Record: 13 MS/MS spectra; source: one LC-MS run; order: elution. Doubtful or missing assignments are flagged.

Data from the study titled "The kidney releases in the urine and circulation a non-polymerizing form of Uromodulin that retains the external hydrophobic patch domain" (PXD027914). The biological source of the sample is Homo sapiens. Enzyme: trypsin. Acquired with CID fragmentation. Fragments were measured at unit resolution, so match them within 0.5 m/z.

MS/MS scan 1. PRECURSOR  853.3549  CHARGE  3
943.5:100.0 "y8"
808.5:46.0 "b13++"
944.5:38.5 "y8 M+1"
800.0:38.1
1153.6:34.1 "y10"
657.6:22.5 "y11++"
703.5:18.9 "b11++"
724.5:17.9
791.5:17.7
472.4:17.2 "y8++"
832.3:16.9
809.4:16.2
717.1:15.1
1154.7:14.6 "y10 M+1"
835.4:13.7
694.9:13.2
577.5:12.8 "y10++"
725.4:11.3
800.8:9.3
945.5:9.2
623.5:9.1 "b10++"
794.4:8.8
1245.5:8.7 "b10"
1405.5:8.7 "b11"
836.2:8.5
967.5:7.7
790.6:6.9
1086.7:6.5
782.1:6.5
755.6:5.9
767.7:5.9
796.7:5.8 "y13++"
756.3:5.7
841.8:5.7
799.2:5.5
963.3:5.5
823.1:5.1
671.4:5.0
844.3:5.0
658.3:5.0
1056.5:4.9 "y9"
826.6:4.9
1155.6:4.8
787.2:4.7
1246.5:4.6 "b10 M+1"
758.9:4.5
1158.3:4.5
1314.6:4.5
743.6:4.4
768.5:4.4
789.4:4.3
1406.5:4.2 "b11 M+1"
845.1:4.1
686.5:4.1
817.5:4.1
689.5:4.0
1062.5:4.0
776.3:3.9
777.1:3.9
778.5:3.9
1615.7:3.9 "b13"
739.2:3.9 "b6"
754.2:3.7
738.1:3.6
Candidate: SDKM[Oxidation]M[Oxidation]NNNYDC[Carbamidomethyl]PLPEEETNPK [0.90]
Calculated monoisotopic mass: 2557.0407 Da
Precursor error: +0.8 ppm
Bonds covered: 6 of 20
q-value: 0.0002
Protein's organism: Homo sapiens
Precursor neutral mass: 2557.043 Da

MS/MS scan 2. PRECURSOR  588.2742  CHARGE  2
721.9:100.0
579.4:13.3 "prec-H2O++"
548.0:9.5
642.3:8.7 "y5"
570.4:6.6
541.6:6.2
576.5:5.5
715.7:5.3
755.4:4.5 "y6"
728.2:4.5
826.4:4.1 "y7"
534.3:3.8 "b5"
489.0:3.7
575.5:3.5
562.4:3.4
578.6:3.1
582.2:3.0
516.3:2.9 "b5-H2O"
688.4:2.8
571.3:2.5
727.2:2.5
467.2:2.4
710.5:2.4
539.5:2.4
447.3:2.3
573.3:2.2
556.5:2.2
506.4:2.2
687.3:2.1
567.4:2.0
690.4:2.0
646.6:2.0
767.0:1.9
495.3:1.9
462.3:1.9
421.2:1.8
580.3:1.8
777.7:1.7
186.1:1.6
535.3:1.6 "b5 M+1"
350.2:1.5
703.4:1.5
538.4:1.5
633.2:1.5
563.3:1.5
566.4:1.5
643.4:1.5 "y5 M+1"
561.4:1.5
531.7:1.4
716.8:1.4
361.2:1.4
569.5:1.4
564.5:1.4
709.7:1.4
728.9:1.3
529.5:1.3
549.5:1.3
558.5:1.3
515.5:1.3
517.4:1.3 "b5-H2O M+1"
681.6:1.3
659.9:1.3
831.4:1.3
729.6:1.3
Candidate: YGEALFM[Oxidation]NSK [0.90]
Calculated monoisotopic mass: 1174.5329 Da
Precursor error: +0.8 ppm
Bonds covered: 3 of 9
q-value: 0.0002
Protein's organism: Homo sapiens
Precursor neutral mass: 1174.534 Da

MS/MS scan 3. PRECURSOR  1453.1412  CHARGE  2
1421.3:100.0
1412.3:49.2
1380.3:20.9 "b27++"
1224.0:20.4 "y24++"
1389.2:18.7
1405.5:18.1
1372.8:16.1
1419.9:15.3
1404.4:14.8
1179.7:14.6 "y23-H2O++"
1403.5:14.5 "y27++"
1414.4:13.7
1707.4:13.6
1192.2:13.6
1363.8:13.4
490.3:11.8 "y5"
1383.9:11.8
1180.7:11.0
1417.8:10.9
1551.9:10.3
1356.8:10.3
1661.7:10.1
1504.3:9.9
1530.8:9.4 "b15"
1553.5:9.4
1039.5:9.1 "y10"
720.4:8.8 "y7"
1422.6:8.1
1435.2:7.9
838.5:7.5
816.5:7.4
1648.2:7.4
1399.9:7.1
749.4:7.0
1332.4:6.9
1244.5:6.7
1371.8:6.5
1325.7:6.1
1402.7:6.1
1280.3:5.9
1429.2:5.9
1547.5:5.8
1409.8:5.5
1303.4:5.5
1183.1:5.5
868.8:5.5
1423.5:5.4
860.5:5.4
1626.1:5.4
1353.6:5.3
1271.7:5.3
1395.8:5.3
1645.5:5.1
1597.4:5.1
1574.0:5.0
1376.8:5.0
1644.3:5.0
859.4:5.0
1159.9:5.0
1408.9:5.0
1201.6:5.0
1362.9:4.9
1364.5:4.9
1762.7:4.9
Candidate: VPFDAATLHTSTAM[Oxidation]AAQHGM[Oxidation]DDDGTGQK [0.90]
Calculated monoisotopic mass: 2904.2654 Da
Precursor error: +0.8 ppm
Bonds covered: 7 of 27
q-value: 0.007
Protein's organism: Homo sapiens
Precursor neutral mass: 2904.268 Da

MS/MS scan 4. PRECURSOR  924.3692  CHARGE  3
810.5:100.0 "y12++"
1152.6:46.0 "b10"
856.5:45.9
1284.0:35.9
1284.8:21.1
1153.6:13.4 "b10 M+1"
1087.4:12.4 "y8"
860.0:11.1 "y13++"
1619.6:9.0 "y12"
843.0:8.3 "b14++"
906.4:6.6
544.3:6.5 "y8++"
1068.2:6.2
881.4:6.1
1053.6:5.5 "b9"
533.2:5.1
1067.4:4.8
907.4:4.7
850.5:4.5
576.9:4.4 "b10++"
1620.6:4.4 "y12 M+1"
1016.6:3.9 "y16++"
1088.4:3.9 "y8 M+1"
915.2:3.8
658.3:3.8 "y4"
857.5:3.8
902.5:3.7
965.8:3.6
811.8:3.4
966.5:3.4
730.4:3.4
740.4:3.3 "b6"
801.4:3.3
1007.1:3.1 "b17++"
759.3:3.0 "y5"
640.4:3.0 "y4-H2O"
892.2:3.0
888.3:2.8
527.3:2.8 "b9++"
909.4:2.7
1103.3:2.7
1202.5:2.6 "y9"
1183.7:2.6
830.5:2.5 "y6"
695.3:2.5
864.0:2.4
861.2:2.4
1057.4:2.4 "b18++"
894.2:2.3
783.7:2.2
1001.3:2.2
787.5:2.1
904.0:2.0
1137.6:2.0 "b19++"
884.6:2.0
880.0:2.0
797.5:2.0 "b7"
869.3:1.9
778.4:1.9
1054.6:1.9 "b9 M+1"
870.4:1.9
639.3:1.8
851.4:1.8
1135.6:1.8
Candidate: LHESC[Carbamidomethyl]LGQQVPC[Carbamidomethyl]C[Carbamidomethyl]DPC[Carbamidomethyl]ATC[Carbamidomethyl]YC[Carbamidomethyl]R [0.90]
Calculated monoisotopic mass: 2770.0849 Da
Precursor error: +0.3 ppm
Bonds covered: 10 of 21
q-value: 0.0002
Protein's organism: Homo sapiens
Precursor neutral mass: 2770.086 Da

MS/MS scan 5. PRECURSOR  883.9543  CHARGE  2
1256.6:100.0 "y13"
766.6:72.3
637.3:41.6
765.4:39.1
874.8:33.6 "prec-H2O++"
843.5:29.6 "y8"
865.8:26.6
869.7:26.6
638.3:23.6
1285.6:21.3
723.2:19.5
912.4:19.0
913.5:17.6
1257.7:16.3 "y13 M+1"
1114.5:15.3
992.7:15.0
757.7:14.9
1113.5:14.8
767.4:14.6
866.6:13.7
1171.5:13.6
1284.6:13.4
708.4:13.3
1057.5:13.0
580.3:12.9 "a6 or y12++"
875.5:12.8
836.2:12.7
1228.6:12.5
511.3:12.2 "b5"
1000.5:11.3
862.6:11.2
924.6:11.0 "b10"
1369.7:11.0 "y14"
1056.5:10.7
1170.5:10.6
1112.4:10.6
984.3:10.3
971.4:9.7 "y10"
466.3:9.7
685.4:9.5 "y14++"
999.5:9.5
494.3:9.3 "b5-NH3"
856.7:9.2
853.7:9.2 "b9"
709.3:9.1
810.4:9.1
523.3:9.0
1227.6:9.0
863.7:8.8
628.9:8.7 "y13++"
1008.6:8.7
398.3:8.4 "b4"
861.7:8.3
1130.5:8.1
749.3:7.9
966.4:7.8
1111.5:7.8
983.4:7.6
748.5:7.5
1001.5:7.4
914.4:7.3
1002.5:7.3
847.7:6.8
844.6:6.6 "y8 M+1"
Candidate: NGLLLPSTGAPGEVGDNR [0.90]
Calculated monoisotopic mass: 1765.8959 Da
Precursor error: -1.0 ppm
Bonds covered: 5 of 17
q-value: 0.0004
Protein's organism: Homo sapiens
Precursor neutral mass: 1765.894 Da

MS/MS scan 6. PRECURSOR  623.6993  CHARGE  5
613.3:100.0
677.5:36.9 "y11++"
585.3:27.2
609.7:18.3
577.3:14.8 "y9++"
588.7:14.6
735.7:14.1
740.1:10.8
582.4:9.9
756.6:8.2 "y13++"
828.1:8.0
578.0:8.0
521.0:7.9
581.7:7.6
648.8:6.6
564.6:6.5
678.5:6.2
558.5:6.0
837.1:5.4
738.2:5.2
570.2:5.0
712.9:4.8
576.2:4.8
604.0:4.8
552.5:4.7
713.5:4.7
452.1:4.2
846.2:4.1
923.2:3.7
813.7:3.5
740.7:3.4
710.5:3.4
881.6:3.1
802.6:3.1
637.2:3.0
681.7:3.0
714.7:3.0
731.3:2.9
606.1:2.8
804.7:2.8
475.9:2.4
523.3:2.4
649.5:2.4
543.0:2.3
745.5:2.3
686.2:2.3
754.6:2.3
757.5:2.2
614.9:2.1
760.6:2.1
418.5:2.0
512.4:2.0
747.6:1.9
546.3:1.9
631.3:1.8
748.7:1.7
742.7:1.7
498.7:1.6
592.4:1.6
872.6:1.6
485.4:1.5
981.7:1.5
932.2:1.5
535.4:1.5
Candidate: ASTDTM[Oxidation]GRPC[Carbamidomethyl]LPWNSATVLQQTYHAHR [0.90]
Calculated monoisotopic mass: 3113.4560 Da
Precursor error: +1.3 ppm
Bonds covered: 3 of 26
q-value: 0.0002
Protein's organism: Homo sapiens
Precursor neutral mass: 3113.460 Da

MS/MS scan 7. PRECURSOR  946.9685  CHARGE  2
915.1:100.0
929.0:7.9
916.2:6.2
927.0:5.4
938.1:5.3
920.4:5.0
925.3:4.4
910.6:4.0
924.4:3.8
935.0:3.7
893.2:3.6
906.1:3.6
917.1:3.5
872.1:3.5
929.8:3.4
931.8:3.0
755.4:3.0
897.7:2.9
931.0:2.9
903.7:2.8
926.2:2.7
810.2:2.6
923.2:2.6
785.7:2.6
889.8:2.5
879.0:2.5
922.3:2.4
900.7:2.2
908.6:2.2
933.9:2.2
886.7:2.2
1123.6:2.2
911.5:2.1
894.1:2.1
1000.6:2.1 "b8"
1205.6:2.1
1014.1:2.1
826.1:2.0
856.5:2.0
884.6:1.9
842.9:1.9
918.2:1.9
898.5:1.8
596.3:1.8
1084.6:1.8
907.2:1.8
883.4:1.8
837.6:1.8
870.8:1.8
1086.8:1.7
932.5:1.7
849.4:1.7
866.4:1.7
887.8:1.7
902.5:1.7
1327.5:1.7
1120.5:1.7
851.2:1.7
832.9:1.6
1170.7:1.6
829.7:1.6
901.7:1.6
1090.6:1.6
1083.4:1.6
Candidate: MREIEEVLTPEM[Oxidation]LMR [0.35]; alternatively MREIEEVLTPEMLM[Oxidation]R [0.25]
Too few site-determining ions to place the modification firmly.
Precursor neutral mass: 1891.922 Da

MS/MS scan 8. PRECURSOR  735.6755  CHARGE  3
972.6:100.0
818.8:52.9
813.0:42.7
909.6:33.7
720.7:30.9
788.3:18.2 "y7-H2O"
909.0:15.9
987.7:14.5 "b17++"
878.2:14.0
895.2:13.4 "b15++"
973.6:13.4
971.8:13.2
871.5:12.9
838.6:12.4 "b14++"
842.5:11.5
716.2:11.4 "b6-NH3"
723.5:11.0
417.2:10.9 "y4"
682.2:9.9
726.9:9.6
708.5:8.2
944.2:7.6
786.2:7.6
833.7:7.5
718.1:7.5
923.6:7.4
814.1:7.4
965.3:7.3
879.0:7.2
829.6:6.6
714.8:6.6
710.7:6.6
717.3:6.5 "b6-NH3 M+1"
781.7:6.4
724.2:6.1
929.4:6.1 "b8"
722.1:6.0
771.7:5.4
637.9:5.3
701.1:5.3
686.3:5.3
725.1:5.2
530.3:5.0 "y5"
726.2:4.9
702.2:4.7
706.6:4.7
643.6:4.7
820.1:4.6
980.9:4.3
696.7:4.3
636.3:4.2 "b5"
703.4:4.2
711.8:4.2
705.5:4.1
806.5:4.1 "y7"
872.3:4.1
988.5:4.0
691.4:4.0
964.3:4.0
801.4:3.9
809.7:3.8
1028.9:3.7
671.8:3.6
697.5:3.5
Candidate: MQC[Carbamidomethyl]ESPPVYSGYYLLGQGR [0.90]
Calculated monoisotopic mass: 2204.0031 Da
Precursor error: +0.7 ppm
Bonds covered: 6 of 18
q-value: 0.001
Protein's organism: Homo sapiens
Precursor neutral mass: 2204.005 Da

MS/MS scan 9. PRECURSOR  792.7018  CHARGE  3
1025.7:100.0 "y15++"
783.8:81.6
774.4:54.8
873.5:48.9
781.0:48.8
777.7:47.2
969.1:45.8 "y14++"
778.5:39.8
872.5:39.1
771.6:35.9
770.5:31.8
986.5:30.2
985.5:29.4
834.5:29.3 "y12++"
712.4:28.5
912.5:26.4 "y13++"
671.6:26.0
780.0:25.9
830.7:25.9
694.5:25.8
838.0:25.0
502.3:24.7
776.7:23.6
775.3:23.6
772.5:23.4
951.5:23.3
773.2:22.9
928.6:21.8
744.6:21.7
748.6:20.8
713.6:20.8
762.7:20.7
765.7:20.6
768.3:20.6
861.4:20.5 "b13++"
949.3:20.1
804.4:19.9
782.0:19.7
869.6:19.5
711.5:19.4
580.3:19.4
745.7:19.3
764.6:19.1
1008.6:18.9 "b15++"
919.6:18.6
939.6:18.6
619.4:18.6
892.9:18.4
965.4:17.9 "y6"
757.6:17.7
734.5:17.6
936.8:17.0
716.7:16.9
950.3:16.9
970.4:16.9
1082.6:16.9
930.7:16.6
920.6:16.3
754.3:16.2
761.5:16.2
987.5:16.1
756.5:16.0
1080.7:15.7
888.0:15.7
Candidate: YYILRPEVM[Oxidation]ETYM[Oxidation]YMWR [0.70]; alternatively YYILRPEVMETYM[Oxidation]YM[Oxidation]WR [0.15]; alternatively YYILRPEVM[Oxidation]ETYMYM[Oxidation]WR [0.10]
Too few site-determining ions to place the modification firmly.
Protein's organism: Homo sapiens
Precursor neutral mass: 2375.084 Da

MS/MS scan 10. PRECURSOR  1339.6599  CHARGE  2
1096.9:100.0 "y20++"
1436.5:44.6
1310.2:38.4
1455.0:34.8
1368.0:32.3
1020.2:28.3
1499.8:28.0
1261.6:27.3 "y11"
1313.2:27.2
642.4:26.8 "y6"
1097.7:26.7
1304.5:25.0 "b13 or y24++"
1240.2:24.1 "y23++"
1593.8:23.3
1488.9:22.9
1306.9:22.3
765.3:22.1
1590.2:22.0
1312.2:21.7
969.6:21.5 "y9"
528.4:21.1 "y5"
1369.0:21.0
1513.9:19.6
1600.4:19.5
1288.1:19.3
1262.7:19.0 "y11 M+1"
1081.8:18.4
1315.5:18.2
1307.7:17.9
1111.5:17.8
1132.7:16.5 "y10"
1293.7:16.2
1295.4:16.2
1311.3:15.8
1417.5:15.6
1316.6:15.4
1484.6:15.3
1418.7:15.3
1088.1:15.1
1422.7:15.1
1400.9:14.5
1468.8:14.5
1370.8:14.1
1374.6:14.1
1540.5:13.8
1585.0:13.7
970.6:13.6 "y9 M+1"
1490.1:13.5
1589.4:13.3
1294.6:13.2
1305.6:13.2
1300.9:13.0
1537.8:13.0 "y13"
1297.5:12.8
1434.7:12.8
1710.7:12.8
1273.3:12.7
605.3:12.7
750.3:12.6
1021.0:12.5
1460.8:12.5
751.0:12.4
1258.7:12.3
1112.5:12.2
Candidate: AQATDPDSGPNSYIEYTLLNPLGNK [0.90]
Calculated monoisotopic mass: 2677.2871 Da
Precursor error: +6.8 ppm
Bonds covered: 8 of 24
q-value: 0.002
Protein's organism: Homo sapiens
Precursor neutral mass: 2677.305 Da

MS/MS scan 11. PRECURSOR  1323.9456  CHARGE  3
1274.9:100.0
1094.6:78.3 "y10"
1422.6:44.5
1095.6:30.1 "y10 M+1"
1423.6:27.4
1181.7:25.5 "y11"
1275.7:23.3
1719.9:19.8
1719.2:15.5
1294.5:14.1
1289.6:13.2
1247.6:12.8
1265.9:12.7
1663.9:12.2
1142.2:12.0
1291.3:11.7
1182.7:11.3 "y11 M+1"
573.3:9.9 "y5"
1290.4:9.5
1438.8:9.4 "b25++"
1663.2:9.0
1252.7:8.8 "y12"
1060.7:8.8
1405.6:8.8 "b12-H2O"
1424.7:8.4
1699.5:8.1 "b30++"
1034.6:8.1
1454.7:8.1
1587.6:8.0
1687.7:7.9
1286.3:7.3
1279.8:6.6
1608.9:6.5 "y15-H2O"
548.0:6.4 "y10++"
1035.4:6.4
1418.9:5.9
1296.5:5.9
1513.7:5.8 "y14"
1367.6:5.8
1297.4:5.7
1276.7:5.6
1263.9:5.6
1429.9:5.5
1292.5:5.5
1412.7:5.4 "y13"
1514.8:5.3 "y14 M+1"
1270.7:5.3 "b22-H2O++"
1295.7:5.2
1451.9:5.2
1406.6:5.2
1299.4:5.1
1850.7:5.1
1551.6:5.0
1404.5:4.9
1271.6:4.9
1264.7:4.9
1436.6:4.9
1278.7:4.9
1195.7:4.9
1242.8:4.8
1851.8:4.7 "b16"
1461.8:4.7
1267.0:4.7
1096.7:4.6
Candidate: FVQAIC[Carbamidomethyl]EGDDC[Carbamidomethyl]QPPAYTYNNITC[Carbamidomethyl]ASPPEVVGLDLR [0.90]
Calculated monoisotopic mass: 3968.8019 Da
Precursor error: +3.3 ppm
Bonds covered: 7 of 34
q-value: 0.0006
Protein's organism: Homo sapiens
Precursor neutral mass: 3968.815 Da

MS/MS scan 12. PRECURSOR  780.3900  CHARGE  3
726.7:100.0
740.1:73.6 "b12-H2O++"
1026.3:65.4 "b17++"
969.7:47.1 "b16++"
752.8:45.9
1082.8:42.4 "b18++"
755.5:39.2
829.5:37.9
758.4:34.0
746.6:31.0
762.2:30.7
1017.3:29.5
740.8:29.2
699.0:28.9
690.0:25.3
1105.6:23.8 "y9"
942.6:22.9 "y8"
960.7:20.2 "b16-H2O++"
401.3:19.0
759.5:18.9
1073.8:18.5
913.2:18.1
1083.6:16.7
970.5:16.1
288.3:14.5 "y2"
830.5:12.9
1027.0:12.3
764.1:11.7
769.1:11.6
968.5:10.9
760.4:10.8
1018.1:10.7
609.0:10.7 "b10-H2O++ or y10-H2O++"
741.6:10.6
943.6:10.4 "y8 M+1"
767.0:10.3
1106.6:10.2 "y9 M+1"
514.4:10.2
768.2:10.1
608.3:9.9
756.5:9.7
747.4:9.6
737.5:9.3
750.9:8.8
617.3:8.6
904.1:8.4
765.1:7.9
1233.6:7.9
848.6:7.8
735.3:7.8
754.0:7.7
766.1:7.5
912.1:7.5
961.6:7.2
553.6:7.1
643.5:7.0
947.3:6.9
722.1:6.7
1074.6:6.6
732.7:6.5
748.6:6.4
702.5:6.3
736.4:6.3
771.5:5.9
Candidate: M[Oxidation]DAKM[Oxidation]YLGYEYVTAIRNLR [0.90]
Calculated monoisotopic mass: 2338.1450 Da
Precursor error: +1.4 ppm
Bonds covered: 5 of 18
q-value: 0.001
Protein's organism: Homo sapiens
Precursor neutral mass: 2338.148 Da

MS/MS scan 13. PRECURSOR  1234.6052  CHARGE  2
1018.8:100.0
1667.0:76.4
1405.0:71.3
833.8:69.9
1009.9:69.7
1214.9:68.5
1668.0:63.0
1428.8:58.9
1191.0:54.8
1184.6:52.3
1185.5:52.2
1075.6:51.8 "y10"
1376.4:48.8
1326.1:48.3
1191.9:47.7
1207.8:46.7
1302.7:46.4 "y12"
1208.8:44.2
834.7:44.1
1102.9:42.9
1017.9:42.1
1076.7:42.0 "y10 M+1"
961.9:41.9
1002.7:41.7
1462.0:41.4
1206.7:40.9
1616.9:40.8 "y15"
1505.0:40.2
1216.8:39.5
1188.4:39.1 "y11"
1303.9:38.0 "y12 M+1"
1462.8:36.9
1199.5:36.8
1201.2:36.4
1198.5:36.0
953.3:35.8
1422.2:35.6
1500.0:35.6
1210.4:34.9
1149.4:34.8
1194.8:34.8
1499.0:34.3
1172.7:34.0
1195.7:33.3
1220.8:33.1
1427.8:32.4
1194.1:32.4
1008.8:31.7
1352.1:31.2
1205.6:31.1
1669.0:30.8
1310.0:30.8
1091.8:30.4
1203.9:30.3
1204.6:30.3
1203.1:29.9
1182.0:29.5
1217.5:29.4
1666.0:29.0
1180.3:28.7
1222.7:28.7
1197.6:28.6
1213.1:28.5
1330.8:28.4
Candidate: C[Carbamidomethyl]M[Oxidation]WSSALNSLNLSFAGLEQVPK [0.60]
Precursor neutral mass: 2467.196 Da